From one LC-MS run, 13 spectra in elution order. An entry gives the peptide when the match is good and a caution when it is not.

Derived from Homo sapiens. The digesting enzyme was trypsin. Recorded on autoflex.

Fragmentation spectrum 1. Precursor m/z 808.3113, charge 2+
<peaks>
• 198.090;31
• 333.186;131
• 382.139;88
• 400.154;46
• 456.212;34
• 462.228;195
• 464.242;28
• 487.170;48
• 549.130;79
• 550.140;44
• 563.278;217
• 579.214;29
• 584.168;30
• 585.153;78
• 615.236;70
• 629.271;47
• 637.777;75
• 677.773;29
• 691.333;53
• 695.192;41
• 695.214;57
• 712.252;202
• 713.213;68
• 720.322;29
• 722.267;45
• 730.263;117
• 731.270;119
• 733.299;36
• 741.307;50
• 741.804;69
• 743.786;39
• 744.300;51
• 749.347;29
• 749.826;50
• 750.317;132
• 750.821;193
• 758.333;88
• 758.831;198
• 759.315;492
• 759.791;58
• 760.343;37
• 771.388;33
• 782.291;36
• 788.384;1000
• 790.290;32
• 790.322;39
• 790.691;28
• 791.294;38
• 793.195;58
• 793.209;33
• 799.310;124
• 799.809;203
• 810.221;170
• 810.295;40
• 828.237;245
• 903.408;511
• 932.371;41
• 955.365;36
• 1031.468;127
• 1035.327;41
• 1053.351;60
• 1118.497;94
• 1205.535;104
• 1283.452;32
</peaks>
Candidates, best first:
1. ENS(ph)SSQDPQTEGTR [0.95]
2. ENSS(ph)SQDPQTEGTR [0.05]
Theoretical neutral mass: 1614.6159 Da; Protein: Poliovirus receptor (PVR, P15151); Location: 404-417; Residues whose order the peaks leave open: N2-S3, G12-R14
Labelled peaks for the leading candidate: y7 (788.384), y8 (903.408), p-H3PO4++ (759.315), b7 (828.237), y5 (563.278), p-NH3++ (799.809), y4 (462.228), b7-H2O (810.221), y3 (333.186), y9 (1031.468), p-H2O++ (799.310), b7-H3PO4 (730.263), y11 (1205.535), y10 (1118.497), b5 (585.153), y12-H3PO4++ (637.777), b6-H3PO4 (615.236), b6 (713.213), b9 (1053.351), y6 (691.333), b5-H3PO4 (487.170), b9-H2O (1035.327), y13++ (743.786), b9-H3PO4 (955.365), b11 (1283.452), y12-H2O++ (677.773)

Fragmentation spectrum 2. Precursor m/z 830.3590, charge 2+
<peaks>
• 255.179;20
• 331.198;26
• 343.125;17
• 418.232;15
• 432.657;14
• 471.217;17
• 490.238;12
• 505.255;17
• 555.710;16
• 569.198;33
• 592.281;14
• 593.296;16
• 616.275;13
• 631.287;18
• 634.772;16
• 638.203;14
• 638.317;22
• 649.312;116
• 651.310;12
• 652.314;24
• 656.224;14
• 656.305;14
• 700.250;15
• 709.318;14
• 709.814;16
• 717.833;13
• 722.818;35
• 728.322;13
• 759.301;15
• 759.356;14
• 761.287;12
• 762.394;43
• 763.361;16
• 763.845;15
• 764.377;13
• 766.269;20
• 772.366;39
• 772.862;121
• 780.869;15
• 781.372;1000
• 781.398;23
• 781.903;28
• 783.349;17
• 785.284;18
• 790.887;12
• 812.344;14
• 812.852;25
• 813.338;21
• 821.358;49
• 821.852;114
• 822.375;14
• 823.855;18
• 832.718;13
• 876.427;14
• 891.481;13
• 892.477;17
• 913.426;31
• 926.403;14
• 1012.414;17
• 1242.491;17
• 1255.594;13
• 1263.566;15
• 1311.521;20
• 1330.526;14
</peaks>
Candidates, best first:
1. KS(ph)TGDSQNLGSSSPSK [0.70]
2. KST(ph)GDSQNLGSSSPSK [0.25]
Protein: Growth arrest-specific protein 7 (GAS7, O60861); Location: 151-166
Labelled peaks for the leading candidate: p-H3PO4++ (781.372), y7 (649.312), p-NH3++ (821.852), p-H2O++ (821.358), y8 (762.394), b5 (569.198), b9-H3PO4 (913.426), y3 (331.198), b13-H2O (1311.521), b7-H2O (766.269), y5 (505.255), b5-H3PO4 (471.217), b12 (1242.491), y13 (1263.566), y4 (418.232), b6-H2O (638.203), b6 (656.224), y6 (592.281), y9 (876.427), b13-H3PO4++ (616.275)

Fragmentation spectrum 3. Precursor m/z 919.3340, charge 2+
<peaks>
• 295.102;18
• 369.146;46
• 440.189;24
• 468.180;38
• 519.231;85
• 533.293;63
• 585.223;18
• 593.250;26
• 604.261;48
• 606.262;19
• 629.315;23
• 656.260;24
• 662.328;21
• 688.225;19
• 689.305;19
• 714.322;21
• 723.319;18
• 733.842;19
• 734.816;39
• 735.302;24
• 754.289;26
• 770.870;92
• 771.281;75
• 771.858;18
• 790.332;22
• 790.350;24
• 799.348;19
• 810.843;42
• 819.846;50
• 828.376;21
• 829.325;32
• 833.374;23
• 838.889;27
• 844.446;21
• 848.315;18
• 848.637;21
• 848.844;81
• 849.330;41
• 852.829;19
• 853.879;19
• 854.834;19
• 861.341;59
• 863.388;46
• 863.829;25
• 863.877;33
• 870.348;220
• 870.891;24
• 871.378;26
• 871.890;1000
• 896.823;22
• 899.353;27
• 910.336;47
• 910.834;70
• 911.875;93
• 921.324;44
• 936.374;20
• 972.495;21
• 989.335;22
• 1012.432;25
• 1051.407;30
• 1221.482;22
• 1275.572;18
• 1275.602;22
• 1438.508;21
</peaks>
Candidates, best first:
1. KSDASDMNSDT(ph)SPSC(cam)R [0.55]
2. KSDASDMNSDTS(ph)PSC(cam)R [0.35]
Protein: Proline and serine-rich protein 2 (PROSER2, Q86WR7); Location: 7-22
Labelled peaks for the leading candidate: p-H3PO4++ (870.348), y4 (519.231), p-NH3++ (910.834), b6 (604.261), p-H2O++ (910.336), b8 (849.330), b10 (1051.407), b7 (735.302), y8 (989.335), b12-H3PO4 (1221.482), b9 (936.374), y5 (606.262), y6-H3PO4 (689.305)

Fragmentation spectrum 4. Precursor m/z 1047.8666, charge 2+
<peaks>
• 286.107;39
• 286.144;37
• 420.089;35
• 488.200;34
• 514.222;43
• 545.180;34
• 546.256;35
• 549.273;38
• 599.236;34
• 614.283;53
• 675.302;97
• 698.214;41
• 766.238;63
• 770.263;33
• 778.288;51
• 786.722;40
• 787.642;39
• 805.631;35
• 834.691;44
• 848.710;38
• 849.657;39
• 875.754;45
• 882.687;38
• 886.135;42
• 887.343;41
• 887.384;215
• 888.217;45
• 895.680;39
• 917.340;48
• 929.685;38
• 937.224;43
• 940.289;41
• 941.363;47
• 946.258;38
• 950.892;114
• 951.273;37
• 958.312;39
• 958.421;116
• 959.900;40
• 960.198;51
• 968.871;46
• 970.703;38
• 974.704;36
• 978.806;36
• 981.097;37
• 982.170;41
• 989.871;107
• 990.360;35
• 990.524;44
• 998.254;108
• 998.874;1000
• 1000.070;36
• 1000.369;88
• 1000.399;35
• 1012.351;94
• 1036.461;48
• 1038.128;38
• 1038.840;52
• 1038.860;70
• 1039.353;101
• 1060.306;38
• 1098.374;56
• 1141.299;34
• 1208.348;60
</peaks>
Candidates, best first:
1. RES(ph)DES(ph)GESAPDEGGEGAR [0.55]
2. RES(ph)DESGES(ph)APDEGGEGAR [0.25]
3. RESDES(ph)GES(ph)APDEGGEGAR [0.10]
Protein: Autophagy-related protein 9A (ATG9A, Q7Z3C6); Location: 733-751
Labelled peaks for the leading candidate: p-H3PO4++ (998.874), y9 (887.384), y10 (958.421), p-NH3++ (1039.353), y7 (675.302), p-H2O++ (1038.860), b6-H3PO4 (766.238), b10 (1208.348), y11-H2O++ (514.222), y6 (546.256), b5-H3PO4 (599.236)

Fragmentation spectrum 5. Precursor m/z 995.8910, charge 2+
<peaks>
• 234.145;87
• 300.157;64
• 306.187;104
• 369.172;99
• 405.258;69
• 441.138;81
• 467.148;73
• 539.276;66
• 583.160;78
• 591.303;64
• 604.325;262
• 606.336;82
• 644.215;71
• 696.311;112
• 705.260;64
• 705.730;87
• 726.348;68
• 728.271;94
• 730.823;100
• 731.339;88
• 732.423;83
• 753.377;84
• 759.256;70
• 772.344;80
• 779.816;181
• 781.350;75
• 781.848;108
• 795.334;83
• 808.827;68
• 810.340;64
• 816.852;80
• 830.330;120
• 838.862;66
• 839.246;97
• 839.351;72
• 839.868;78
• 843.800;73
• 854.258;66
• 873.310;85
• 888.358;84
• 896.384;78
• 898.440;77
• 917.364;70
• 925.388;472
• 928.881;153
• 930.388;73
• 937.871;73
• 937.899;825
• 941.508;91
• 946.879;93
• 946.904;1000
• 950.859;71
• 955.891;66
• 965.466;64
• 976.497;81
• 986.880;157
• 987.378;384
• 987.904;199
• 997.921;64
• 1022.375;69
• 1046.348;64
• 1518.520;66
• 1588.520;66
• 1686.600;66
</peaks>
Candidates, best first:
1. TDDTS(ph)GEDNDEKEAVASK [0.99]
Theoretical neutral mass: 1989.7688 Da; Protein: Nuclear receptor corepressor 2 (NCOR2, Q9Y618); Location: 550-567; Residues whose order the peaks leave open: T1-D3, G6-N9, D10-E11, E13-V15, S17-K18
Labelled peaks: p-H3PO4++ (946.904), p-NH3++ (987.378), y6 (604.325), y14++ (779.816), p-H2O++ (986.880), y15++ (830.330), y13++ (696.311), y15-H3PO4++ isotope (781.848), y14-H3PO4++ (730.823), y2 (234.145), y7 (732.423), y9 (976.497), y17-H3PO4++ (896.384), y15-H3PO4++ (781.350), b15++ (843.800), y16-H3PO4++ (838.862), b15 (1686.600), int(EAV) (300.157)

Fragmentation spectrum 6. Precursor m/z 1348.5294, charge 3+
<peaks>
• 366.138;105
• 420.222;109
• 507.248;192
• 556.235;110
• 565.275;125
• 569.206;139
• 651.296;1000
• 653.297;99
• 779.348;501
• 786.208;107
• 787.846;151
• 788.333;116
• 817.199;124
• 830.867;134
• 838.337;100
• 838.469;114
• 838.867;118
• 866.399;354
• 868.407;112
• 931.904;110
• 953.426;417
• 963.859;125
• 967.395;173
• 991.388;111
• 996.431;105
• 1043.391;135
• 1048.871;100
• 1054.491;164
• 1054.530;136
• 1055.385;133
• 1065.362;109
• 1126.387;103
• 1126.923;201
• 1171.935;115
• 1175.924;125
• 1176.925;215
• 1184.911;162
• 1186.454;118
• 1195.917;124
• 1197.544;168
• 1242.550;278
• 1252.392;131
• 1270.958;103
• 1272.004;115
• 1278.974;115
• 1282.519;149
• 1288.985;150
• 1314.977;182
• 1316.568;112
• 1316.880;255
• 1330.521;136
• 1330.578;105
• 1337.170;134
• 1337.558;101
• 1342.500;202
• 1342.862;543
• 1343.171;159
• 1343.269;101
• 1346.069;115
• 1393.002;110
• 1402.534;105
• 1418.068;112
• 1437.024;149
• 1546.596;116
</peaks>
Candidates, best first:
1. LHSAEQDADDEAADDTDDTSSVTSSAS(ph)STTSSQSGSGTSR [0.20]
2. LHSAEQDADDEAADDTDDTSSVTSS(ph)ASSTTSSQSGSGTSR [0.10]
3. LHSAEQDADDEAADDTDDTSS(ph)VTSSASSTTSSQSGSGTSR [0.05]
4. LHSAEQDADDEAADDTDDTS(ph)SVTSSASSTTSSQSGSGTSR [0.05]
Labelled peaks for the leading candidate: y7 (651.296), p-NH3+++ (1342.862), y10 (953.426), y9 (866.399), y13 (1242.550), y5 (507.248), b9 (967.395), y11 (1054.491), b12 (1282.519), b20-NH3++ (1043.391), b23-H2O++ (1186.454), b27-NH3++ (1393.002), y4 (420.222)

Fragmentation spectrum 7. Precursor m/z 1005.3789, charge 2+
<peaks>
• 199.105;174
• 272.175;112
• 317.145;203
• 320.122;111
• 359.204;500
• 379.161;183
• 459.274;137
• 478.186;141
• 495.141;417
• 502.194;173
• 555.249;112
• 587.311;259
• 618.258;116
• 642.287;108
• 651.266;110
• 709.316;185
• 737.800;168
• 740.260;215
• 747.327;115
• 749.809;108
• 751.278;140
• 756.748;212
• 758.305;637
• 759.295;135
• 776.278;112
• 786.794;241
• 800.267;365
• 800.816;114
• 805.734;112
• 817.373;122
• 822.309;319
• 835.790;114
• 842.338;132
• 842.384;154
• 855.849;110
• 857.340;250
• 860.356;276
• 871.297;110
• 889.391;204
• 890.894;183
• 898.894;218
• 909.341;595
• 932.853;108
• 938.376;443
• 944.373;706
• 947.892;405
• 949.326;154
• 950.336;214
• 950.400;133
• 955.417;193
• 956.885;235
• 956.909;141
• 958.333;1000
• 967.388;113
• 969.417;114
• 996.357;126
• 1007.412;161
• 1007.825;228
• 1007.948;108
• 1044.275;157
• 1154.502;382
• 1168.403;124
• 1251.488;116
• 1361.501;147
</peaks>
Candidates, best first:
1. EPST(ph)PPS(ph)PISSSSSSC(cam)SR [0.35]
2. EPS(ph)TPPS(ph)PISSSSSSC(cam)SR [0.25]
Labelled peaks for the leading candidate: y9 (944.373), y14++ (758.305), b4 (495.141), y11 (1154.502), y8 (857.340), y14-H3PO4++ (709.316), a2 (199.105), p-H2O++ (996.357), y14-NH3++ (749.809)

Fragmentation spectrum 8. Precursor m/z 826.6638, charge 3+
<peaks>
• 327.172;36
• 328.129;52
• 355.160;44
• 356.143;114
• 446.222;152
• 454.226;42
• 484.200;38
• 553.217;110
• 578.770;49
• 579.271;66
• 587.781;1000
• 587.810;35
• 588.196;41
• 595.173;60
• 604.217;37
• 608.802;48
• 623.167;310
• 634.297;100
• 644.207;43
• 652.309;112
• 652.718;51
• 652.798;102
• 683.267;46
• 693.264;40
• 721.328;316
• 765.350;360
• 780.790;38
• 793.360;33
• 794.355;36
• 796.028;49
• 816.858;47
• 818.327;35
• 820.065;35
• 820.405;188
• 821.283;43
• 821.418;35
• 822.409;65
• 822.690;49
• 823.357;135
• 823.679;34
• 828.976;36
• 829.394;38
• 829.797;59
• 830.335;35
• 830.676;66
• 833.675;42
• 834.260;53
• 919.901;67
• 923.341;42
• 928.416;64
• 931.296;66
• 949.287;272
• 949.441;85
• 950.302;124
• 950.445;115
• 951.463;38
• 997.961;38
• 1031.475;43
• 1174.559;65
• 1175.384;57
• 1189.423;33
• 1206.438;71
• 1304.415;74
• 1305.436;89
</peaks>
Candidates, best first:
1. DNS(ph)PEPNDPEEPQEVSSTPSDK [0.90]
Theoretical neutral mass: 2476.9755 Da; Protein: Sp110 nuclear body protein (SP110, Q9HB58); Location: 254-275; Residues whose order the peaks leave open: D1-E5, P6-N7, P9-E10, P12-Q13, S17-T18, P19-K22
Labelled peaks: y11++ (587.781), y14++ (765.350), y7 (721.328), b5 (623.167), b8 (949.287), y8 (820.405), y4 (446.222), int(PEE) (356.143), y12++ (652.309), y6 (634.297), y9 (949.441), b11 (1304.415), b11-H3PO4 (1206.438), y17-NH3++ (919.901), y11-NH3++ (579.271), y11 (1174.559), y17++ (928.416), a5 (595.173), b10 (1175.384), b7 (834.260), y11-H2O++ (578.770), int(EPQ) (355.160), int(PQEV) (454.226), int(EEPQ) (484.200)

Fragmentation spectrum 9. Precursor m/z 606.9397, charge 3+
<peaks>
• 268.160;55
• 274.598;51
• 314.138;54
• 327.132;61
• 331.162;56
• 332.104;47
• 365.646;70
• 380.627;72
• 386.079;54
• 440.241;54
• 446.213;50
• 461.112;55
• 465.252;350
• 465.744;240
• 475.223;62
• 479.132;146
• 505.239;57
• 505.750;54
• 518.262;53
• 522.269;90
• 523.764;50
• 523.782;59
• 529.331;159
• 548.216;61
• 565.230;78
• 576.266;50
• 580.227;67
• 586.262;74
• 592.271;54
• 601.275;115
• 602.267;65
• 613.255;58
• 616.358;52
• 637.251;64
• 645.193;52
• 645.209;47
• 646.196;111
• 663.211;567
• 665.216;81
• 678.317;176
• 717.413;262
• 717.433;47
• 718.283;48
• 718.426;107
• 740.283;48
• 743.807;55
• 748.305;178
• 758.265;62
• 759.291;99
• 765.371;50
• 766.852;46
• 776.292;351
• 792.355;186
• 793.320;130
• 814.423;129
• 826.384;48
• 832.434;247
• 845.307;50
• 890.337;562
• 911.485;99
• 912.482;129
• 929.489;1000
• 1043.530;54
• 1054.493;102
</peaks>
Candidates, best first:
1. SHSS(ph)PSLNPDTSPITAK [0.55]
2. S(ph)HSSPSLNPDTSPITAK [0.30]
3. SHS(ph)SPSLNPDTSPITAK [0.15]
Protein: PH and SEC7 domain-containing protein 3 (PSD3, Q9NYI0); Location: 1009-1025
Labelled peaks for the leading candidate: y9 (929.489), b6 (663.211), b8 (890.337), b7 (776.292), y9++ (465.252), y7 (717.413), y8 (832.434), b8-H3PO4 (792.355), b7-H3PO4 (678.317), y5 (529.331), b4 (479.132), y8-H2O (814.423), p-NH3+++ (601.275), y9-H2O (911.485), y10++ (522.269), b6-H3PO4 (565.230), b4-H2O (461.112), y10 (1043.530), y6 (616.358), b6-H2O (645.193), b6++ (332.104)

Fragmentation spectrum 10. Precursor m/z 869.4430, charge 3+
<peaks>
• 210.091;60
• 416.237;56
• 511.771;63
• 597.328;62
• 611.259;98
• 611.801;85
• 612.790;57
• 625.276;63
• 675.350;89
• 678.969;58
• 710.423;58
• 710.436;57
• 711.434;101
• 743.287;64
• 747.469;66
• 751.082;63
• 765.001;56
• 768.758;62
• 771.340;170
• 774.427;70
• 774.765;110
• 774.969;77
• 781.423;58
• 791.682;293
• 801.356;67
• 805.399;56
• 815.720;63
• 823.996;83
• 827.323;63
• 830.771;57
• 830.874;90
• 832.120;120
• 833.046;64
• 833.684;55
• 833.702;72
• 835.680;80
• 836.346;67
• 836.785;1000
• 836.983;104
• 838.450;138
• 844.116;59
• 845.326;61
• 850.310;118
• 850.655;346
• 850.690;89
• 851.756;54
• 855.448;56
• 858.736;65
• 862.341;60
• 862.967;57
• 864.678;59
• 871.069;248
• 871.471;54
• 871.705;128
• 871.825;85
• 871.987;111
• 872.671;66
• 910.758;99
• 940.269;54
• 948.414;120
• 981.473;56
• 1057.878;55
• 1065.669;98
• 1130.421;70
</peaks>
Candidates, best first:
1. T(ph)SSSETEEKKPEKPLILQSLGPK [0.30]
2. TS(ph)SSETEEKKPEKPLILQSLGPK [0.10]
3. TSSS(ph)ETEEKKPEKPLILQSLGPK [0.10]
4. TSS(ph)SETEEKKPEKPLILQSLGPK [0.05]
Labelled peaks for the leading candidate: p-H3PO4+++ (836.785), b13++ (771.340), y10 (1065.669), y13++ (710.436)

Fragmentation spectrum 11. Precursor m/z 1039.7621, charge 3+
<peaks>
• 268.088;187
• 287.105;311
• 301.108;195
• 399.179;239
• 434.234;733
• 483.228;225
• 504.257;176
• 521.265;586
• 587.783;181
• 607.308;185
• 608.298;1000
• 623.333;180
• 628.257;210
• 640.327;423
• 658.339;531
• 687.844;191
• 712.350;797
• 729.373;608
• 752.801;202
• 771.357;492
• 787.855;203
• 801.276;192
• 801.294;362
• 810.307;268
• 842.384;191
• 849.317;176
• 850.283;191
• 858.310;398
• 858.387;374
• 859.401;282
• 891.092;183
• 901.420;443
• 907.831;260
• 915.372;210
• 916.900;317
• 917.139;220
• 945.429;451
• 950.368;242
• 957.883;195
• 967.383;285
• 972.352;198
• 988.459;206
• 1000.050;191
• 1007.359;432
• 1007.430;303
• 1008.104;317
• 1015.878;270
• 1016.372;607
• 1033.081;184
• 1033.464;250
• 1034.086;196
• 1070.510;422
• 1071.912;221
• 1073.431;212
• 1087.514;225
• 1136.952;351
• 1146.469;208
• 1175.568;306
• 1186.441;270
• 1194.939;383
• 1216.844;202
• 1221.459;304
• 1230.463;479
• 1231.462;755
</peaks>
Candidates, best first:
1. LENTSLAGDSVSEVDGNDS(ph)DSSSYSSASTR [0.65]
2. LENTSLAGDSVSEVDGNDSDS(ph)SSYSSASTR [0.20]
Protein: Golgin subfamily A member 3 (GOLGA3, Q08378); Location: 297-326
Labelled peaks for the leading candidate: y6 (608.298), b7-NH3 (712.350), y4 (434.234), b7 (729.373), y19++ isotope (1016.372), y5 (521.265), b6 (658.339), y7 (771.357), y24++ (1230.463), y9 (945.429), b9 (901.420), y19-NH3++ (1007.359), b6-H2O (640.327), b11-NH3 (1070.510), y16++ (858.310), y23++ (1194.939), y8 (858.387), y24-H2O++ (1221.459), y19++ (1015.878), y23-NH3++ (1186.441), y17++ (907.831), b11 (1087.514), b10 (988.459), y18++ (972.352), p-NH3+++ (1034.086)

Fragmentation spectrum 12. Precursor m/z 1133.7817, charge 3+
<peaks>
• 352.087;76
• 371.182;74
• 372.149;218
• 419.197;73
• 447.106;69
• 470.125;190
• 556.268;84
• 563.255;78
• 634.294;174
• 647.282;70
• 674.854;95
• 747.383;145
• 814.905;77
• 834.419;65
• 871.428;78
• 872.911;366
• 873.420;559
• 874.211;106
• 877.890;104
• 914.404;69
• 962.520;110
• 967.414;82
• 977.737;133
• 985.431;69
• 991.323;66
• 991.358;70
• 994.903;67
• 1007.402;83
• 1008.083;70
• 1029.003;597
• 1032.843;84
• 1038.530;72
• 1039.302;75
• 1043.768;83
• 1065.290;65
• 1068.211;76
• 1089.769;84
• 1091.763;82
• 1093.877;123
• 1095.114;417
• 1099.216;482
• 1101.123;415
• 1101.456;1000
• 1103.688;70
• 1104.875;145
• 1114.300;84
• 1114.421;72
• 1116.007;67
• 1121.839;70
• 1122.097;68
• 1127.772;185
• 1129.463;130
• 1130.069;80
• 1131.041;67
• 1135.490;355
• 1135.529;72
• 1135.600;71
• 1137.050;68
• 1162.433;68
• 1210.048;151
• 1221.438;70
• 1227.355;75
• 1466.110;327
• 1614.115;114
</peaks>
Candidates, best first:
1. S(ph)SSQPS(ph)SC(cam)C(cam)SDPSKPGGNVEGATQSLAEQMR [0.25]
2. S(ph)SSQPSS(ph)C(cam)C(cam)SDPSKPGGNVEGATQSLAEQMR [0.25]
3. SS(ph)SQPS(ph)SC(cam)C(cam)SDPSKPGGNVEGATQSLAEQMR [0.10]
4. SS(ph)SQPSS(ph)C(cam)C(cam)SDPSKPGGNVEGATQSLAEQMR [0.10]
Labelled peaks for the leading candidate: p-H3PO4+++ isotope (1101.456), y20++ (1029.003), y17++ isotope (873.420), p-H3PO4+++ (1101.123), y17++ (872.911), b4-H3PO4 (372.149), b4 (470.125), p-H2O+++ (1127.772), y5 (634.294), y23++ (1210.048), b20++ (1104.875), y6 (747.383), y4 (563.255), int(PS(ph)S) (352.087), b19-H3PO4++ (991.358), y7 (834.419)

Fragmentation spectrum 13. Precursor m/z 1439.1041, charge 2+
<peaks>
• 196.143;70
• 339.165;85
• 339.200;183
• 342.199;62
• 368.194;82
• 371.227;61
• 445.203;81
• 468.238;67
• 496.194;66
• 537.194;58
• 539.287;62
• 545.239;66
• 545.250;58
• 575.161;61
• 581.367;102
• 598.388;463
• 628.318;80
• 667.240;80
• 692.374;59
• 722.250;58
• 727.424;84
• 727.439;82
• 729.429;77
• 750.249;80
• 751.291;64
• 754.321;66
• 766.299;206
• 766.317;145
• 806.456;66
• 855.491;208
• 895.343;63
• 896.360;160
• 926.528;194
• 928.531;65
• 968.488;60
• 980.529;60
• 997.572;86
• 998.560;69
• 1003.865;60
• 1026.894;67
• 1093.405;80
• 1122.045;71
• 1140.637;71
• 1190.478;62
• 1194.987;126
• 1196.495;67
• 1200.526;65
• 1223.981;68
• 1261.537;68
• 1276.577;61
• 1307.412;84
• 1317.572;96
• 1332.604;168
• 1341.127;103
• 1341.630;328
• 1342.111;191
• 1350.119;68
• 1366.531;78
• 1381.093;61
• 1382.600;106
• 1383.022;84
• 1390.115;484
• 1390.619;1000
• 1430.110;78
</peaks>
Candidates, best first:
1. DIRS(ph)DVEES(ph)DSSEEAAAAQEPLQLK [0.70]
2. DIRS(ph)DVEESDS(ph)SEEAAAAQEPLQLK [0.10]
3. DIRS(ph)DVEESDSS(ph)EEAAAAQEPLQLK [0.05]
Protein: Ceramide synthase 4 (CERS4, Q9HA82); Location: 339-363
Labelled peaks for the leading candidate: p-H3PO4++ isotope (1390.619), p-H3PO4++ (1390.115), y5 (598.388), y7 (855.491), y8 (926.528), int(PLQ) (339.200), y24-H3PO4++ (1332.604), b6 (766.317), y5-NH3 (581.367), y9 (997.572), y6 (727.439), b3-NH3 (368.194), b5 (667.240), b9-H3PO4 (1093.405), p-H2O++ (1430.110), b19-H3PO4++ (1026.894), b22-H3PO4++ (1196.495), b7 (895.343), y3-NH3 (371.227), y9-NH3 (980.529)